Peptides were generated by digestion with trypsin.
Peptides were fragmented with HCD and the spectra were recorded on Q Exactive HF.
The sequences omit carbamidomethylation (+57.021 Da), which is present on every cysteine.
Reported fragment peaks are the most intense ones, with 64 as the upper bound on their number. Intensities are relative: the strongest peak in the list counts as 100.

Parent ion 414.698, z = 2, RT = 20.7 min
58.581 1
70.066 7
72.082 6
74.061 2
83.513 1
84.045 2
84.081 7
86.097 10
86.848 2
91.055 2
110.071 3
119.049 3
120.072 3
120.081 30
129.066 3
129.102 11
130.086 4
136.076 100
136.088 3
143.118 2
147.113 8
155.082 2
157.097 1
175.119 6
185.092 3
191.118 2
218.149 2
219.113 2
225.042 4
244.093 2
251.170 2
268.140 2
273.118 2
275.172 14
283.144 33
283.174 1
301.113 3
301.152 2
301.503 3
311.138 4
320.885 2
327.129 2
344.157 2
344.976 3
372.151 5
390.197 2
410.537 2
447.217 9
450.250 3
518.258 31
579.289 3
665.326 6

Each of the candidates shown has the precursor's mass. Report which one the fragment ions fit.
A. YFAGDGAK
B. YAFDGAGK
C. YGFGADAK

A, sequence YFAGDGAK.

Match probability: 99%
Labelled peaks: 136.076 [imm(Y)], 283.144 [a2], 518.258 [y6], 120.081 [imm(F)], 275.172 [y3], 129.102 [y1-H2O], 447.217 [y5], 147.113 [y1], 84.081 [imm(K-NH3)], 665.326 [y7], 130.086 [y1-NH3], 311.138 [b2], 129.066 [internal AG], 301.113 [internal AGDG], 218.149 [y2], 390.197 [y4], 219.113 [internal FA], 244.093 [internal AGD], 191.118 [internal FA-CO]